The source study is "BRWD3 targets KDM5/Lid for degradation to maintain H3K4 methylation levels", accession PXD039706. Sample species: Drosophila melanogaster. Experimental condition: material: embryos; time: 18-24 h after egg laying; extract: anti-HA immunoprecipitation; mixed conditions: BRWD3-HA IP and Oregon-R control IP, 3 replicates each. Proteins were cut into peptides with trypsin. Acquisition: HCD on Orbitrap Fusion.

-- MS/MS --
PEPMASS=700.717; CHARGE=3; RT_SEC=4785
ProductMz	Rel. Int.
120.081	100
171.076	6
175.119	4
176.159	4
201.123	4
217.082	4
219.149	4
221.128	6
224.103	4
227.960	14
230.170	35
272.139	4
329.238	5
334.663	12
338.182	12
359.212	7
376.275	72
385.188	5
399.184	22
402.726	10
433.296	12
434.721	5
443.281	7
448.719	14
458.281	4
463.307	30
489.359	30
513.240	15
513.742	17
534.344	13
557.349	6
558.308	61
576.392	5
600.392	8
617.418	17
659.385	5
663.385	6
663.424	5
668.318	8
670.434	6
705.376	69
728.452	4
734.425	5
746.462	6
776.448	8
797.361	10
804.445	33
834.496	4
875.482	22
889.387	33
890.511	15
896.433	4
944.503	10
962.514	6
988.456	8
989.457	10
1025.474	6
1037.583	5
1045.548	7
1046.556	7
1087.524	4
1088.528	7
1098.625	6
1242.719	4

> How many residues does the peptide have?
Its length is 15 residues.

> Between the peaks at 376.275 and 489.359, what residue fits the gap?
Delta = 113.084; match: leucine or isoleucine (L/I) (residue mass 113.084).

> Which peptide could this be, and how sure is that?
* [TMT6plex]-VNDFVASTFGSEQLK[TMT6plex] (0.99)

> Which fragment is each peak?
imm(F) at 120.081 | y1 at 376.275 | b4 at 705.376 | b3 at 558.308 | tag ion at 230.170 | b5 at 804.445 | y2 at 489.359 | b6 at 875.482 | y3 at 617.418 | y6 at 890.511 | b7-18 at 944.503 | y3-17 at 600.392 | a5 at 776.448 | b8-18 isotope at 1046.556 | b2 at 443.281 | b8-18 at 1045.548 | y4 at 746.462 | b7 at 962.514 | b1 at 329.238 | y7 at 1037.583 | y4-18 at 728.452 | int SE at 217.082

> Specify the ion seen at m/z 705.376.
m/z 705.376: b4, the first 4 residues (VNDF), charge 1+.

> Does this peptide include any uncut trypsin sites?
Zero.

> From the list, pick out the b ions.
b1, b2, b3, b4, b5, b6 and b7.